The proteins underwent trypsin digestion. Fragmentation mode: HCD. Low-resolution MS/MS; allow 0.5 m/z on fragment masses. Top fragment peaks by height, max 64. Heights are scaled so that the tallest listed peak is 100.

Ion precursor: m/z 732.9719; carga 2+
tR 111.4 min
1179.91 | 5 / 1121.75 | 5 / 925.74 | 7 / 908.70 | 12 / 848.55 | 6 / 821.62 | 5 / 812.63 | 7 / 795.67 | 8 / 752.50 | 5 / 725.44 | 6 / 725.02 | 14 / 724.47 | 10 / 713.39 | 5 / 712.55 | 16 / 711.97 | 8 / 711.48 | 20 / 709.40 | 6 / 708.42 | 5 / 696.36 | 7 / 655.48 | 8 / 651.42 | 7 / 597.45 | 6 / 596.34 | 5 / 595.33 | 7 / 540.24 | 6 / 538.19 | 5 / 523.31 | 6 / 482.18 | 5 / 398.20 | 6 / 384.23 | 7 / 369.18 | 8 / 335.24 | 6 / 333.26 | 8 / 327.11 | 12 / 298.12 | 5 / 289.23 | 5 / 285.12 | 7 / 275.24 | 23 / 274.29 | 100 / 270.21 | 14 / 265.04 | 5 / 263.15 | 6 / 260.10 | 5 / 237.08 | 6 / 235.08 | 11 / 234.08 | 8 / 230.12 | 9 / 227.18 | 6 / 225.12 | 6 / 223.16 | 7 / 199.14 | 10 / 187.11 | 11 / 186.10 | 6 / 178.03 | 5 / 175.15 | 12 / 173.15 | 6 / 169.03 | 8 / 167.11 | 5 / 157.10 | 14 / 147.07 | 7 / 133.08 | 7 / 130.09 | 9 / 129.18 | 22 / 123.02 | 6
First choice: [Carbamyl]-LLGNVLVVVLARR (85%)
Modified residues: carbamylation on the N-terminus | Calculated mass: 1463.9300 Da | Precursor mass error: -0.5 ppm | Explained intensity: 23%
Peaks accounted for: a1 129.18; b1 157.10; y1 175.15; b2 270.21; b3 327.11; y3-H2O 384.23; b5-NH3 523.31; b5 540.24; y5-NH3 597.45; y6-NH3 696.36; b7 752.50; y7 812.63; y8-NH3 908.70; y8 925.74; y10-NH3 1121.75